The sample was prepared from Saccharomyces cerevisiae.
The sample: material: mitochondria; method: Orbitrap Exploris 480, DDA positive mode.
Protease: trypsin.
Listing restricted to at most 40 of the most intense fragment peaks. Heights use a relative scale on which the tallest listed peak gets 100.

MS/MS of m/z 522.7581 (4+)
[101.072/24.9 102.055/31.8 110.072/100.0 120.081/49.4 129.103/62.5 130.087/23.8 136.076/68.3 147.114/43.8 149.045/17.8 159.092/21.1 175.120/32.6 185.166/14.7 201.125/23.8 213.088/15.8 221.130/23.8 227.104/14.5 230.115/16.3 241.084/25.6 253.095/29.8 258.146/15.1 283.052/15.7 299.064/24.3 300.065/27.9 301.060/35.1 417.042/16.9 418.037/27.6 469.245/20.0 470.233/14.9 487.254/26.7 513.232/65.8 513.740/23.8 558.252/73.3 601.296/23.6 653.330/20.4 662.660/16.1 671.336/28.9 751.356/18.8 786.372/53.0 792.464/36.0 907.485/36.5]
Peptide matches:
- TQGSLPEASQYYQHTLHK [0.60]
- something unlisted [0.40]
Marked peaks: 147.114 y1; 601.296 y15^3; 230.115 b2; 487.254 b5; 129.103 y1-18; 130.087 y1-17; 213.088 b2-17; 469.245 b5-18; 470.233 b5-17; 258.146 internal GSL; 513.232 internal PEASQ; 101.072 immonium Q; 102.055 immonium E; 110.072 immonium H; 136.076 immonium Y